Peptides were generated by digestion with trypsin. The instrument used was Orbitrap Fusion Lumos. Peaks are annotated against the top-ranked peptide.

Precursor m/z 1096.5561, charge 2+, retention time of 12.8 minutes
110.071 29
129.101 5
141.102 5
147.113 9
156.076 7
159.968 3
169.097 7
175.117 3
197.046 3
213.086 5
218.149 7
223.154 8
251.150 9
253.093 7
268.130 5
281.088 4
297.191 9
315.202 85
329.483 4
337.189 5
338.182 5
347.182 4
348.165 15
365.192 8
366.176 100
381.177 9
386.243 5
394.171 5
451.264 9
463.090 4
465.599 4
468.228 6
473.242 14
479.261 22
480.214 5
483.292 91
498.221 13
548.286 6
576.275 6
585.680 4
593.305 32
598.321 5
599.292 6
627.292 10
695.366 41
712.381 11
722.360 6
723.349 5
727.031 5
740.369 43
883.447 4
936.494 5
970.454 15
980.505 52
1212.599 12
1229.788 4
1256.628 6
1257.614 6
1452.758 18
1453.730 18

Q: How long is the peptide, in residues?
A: Its length is 20 residues.

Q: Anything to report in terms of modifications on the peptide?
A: None to report.

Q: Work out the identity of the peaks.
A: 110.071 H immonium, 129.101 y1-H2O, 141.102 internal PA-CO, 147.113 y1, 169.097 internal PA, 213.086 internal PD, 218.149 y2, 223.154 internal HI-CO, 251.150 internal HI, 253.093 internal DH, 297.191 y3-H2O, 315.202 y3, 337.189 internal PAPA, 338.182 a3, 348.165 b3-H2O, 365.192 internal HIN, 366.176 b3, 381.177 internal PDPA, 386.243 y4, 451.264 a4, 473.242 internal PVFE, 479.261 b4, 483.292 y5, 498.221 internal PSTPD, 576.275 b5-NH3, 593.305 b5, 598.321 y6, 695.366 y7, 712.381 a6, 722.360 b6-H2O, 723.349 b6-NH3, 740.369 b6, 883.447 y9, 936.494 b8, 980.505 y10, 1212.599 b10, 1256.628 y12

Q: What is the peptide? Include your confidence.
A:
  LDHINFPVFEPSTPDPAPAK (99%)

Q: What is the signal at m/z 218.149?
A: At m/z 218.149: y2, corresponding to the last 2 residues (AK), charge 1+.

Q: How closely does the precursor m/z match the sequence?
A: The computed m/z is 1096.5548; the error is therefore +1.2 ppm.

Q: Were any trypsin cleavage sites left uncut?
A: The peptide contains none.